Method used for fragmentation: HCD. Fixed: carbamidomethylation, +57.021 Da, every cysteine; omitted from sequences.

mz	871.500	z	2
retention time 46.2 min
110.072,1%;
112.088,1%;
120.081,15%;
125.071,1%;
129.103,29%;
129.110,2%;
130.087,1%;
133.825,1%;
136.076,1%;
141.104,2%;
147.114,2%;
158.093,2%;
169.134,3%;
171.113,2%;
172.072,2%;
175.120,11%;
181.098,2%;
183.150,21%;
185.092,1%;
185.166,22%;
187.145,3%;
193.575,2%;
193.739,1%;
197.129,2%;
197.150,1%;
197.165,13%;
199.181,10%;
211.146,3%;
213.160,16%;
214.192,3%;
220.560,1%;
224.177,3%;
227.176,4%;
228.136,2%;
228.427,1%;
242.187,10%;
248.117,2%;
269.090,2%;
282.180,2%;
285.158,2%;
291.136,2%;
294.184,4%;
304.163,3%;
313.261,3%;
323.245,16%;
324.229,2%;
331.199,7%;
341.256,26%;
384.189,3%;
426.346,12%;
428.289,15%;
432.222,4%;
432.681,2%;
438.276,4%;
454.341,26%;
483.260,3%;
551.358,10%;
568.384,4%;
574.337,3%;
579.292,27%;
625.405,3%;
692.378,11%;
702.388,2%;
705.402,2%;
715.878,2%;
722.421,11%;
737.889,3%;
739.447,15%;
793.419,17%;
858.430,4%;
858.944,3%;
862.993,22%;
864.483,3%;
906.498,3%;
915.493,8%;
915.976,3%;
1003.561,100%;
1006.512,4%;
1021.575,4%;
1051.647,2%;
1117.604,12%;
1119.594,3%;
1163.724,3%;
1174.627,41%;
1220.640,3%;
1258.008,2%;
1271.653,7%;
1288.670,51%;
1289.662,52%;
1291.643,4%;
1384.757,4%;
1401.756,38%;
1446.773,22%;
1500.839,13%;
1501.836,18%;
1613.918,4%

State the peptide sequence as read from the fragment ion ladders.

Precursor m/z 871.500 at 2+ works out to 1740.985 Da neutral mass.

Starting from water plus a proton (19.018), the y series reads from the C-terminus:
y1 175.120: +156.102 = R
y2 304.163: +129.043 = E
y3 432.222: +128.059 = Q
y4 579.292: +147.070 = F
y5 692.378: +113.086 = L/I
y6 793.419: +101.041 = T
y8 1003.561: +210.142 = a gap consistent with L/I + P
y9 1117.604: +114.043 = N
y10 1174.627: +57.023 = G
y11 1288.670: +114.043 = N
y12 1401.756: +113.086 = L/I
y14 1613.918: +212.162 = a gap consistent with L/I + V
Delta mass, final y ion to intact peptide (MH+): 128.07 = K

Reading the b ions from the N-terminus, with a proton (1.007) as the start:
b2 242.187: +241.180 = a gap consistent with K + L/I
b3 341.256: +99.069 = V
b4 454.341: +113.085 = L/I
b5 568.384: +114.043 = N
b6 625.405: +57.021 = G
b7 739.447: +114.042 = N
b? 1163.724: +424.277 = a gap that this step does not resolve

Given the precursor mass, the b ion at 242.187 and the y ion at 1613.918 break bonds that are 113.10 apart: L/I

Partial sequence: KLVLNGN[gap 210.142]TLFQER. I and L are not distinguished.

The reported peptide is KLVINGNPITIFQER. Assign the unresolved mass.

210.142 Da is PI, whose residues add up to 210.137.
Peptide mass: 1740.989 Da (calculated).

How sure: near certain
Peaks accounted for:
112.09 → R-NH3 immonium
120.08 → F immonium
158.09 → y_1-NH3
172.07 → int NG
175.12 → y_1
183.15 → int PI-CO
185.17 → int LV-CO
211.15 → int PI
213.16 → int LV
214.19 → a_2
224.18 → b_2-H2O
228.14 → int IN
242.19 → b_2
285.16 → int ING
304.16 → y_2
313.26 → a_3
323.25 → b_3-H2O
324.23 → b_3-NH3
341.26 → b_3
426.35 → a_4
432.22 → y_3
454.34 → b_4
551.36 → b_5-NH3
568.38 → b_5
579.29 → y_4
625.41 → b_6
692.38 → y_5
722.42 → b_7-NH3
739.45 → b_7
793.42 → y_6
862.99 → prec-NH3++
1003.56 → y_8
1117.60 → y_9
1163.72 → b_11
1174.63 → y_10
1271.65 → y_11-NH3
1288.67 → y_11
1289.66 → y_11 iso1
1401.76 → y_12
1613.92 → y_14